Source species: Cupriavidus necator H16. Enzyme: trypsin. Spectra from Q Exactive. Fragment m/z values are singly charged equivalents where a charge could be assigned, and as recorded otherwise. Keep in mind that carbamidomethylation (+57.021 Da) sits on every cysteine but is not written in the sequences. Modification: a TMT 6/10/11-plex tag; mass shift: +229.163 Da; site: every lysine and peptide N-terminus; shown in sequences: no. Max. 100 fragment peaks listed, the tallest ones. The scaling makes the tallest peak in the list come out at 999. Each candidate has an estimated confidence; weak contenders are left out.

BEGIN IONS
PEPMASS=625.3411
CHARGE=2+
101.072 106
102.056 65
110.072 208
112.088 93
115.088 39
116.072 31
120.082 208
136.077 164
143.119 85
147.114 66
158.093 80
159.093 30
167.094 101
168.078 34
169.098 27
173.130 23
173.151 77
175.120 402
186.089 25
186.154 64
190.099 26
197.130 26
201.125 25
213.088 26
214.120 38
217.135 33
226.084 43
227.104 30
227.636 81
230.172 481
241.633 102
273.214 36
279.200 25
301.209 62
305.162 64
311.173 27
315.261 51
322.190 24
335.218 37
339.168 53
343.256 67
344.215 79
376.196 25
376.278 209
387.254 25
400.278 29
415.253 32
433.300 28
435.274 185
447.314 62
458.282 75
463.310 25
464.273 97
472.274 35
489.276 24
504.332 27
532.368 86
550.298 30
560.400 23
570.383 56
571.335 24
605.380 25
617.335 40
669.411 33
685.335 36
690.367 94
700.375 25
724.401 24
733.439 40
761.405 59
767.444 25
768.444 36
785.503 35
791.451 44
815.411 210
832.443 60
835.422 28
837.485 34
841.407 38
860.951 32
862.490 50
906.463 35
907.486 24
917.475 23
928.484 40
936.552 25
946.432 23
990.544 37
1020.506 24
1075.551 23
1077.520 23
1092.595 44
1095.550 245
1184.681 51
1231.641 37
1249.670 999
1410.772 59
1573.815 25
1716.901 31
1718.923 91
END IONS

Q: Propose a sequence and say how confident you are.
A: {"NAGVEDIFR": 0.99}

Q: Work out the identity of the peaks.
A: 1249.670 [prec], 230.172 [cleaved tag], 175.120 [y1], 815.411 [b6], 120.082 [F immonium], 435.274 [y3], 112.088 [R-NH3 immonium], 158.093 [y1-NH3], 344.215 [b1], 102.056 [E immonium], 305.162 [y2-NH3], 928.484 [b7], 472.274 [b3], 906.463 [y8], 415.253 [b2], 550.298 [y4], 835.422 [y7], 387.254 [a2], 700.375 [b5], 571.335 [b4], 322.190 [y2], 1075.551 [b8]

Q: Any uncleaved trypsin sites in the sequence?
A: No.